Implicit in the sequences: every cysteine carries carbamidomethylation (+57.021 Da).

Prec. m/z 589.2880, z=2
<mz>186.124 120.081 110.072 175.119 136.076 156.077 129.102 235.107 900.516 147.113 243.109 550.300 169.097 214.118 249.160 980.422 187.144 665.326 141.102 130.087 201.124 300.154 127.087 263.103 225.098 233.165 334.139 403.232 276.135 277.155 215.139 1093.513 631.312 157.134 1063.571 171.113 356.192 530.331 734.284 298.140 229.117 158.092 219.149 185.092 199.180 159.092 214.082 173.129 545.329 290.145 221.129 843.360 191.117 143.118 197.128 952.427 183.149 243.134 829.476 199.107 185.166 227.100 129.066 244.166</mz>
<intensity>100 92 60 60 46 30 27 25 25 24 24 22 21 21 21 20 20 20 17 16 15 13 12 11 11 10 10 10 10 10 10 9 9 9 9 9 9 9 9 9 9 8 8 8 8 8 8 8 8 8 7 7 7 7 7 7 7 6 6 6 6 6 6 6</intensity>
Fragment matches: 156.077 [y1 +H], 243.109 [y2 +S], 356.192 [y3 +I], 631.312 [y5 +FQ], 214.118 [b2 +NV], 225.098 [y2-H2O], 186.124 [a2], 334.139 [int FAD], 110.072 [imm(H)], 120.081 [imm(F)]
Candidates:
1. NVFADFQISH (tentative)
Neutral mass: 1176.561 Da

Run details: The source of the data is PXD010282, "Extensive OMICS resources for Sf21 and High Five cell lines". Species in the dataset: Spodoptera frugiperda and Trichoplusia ni. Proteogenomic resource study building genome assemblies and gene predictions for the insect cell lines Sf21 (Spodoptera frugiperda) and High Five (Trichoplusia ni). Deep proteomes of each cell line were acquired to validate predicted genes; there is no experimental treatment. Sample conditions: strain: Sf21; material: cells; extract: tryptic peptides, high pH reversed-phase prefractionated; method: MaxQuant Andromeda peak list, HCD FTMS. Enzyme used for proteolysis: trypsin. Fragment peaks have been charge-reduced to 1+ wherever their charge could be determined.